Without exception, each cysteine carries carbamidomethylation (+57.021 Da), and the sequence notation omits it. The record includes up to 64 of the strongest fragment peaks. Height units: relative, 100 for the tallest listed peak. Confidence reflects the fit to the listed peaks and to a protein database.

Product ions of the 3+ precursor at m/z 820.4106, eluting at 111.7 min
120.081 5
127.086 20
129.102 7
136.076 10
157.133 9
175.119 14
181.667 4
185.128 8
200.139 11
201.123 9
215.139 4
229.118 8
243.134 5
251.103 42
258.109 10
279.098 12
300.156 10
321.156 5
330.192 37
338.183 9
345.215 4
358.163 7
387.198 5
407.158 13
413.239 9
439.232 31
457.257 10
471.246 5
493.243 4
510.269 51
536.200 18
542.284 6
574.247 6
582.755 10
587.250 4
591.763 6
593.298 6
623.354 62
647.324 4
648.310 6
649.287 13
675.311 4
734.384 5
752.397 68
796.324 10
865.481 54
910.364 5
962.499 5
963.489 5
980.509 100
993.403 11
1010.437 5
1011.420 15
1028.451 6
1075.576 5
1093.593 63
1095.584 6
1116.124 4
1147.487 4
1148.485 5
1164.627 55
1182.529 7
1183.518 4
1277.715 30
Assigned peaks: 175.119 is y(1), 338.183 is y(2), 439.232 is y(3), 510.269 is y(4), 623.354 is y(5), 752.397 is y(6), 865.481 is y(7), 980.509 is y(8), 1093.593 is y(9), 1164.627 is y(10), 1277.715 is y(11), 279.098 is b(2), 407.158 is b(3), 536.200 is b(4), 649.287 is b(5), 796.324 is b(6), 910.364 is b(7), 1011.420 is b(8), 591.763 is b(9)^2, 321.156 is y(2)-NH3, 493.243 is y(4)-NH3, 734.384 is y(6)-H2O, 963.489 is y(8)-NH3, 1075.576 is y(9)-H2O, 993.403 is b(8)-H2O, 582.755 is b(9)-H2O^2, 675.311 is b(11)-NH3^2, 251.103 is a(2), 157.133 is LA-CO internal, 185.128 is LA internal, 201.123 is LD-CO internal, 215.139 is EL-CO internal, 229.118 is LD internal, 243.134 is EL internal, 258.109 is QE internal, 300.156 is ALD internal, 358.163 is DLE internal, 387.198 is NTK[+43.0058] internal, 413.239 is LALD internal, 471.246 is LDLE internal, 136.076 is imm. Y
Candidate: DYQELM[+15.9949]NTK[+43.0058]LALDLEIATYR
Confidence in the match: 90%
Molecular formula: C107H171N27O37S | Calculated monoisotopic mass: 2458.2050 Da | Precursor mass error: +2.0 ppm | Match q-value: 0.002 | Organism: Homo sapiens

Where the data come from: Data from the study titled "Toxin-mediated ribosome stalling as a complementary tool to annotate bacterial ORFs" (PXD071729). Material from Mycobacterium tuberculosis H37Rv was analysed. Cleavage enzyme: trypsin. Instrument = Orbitrap Eclipse.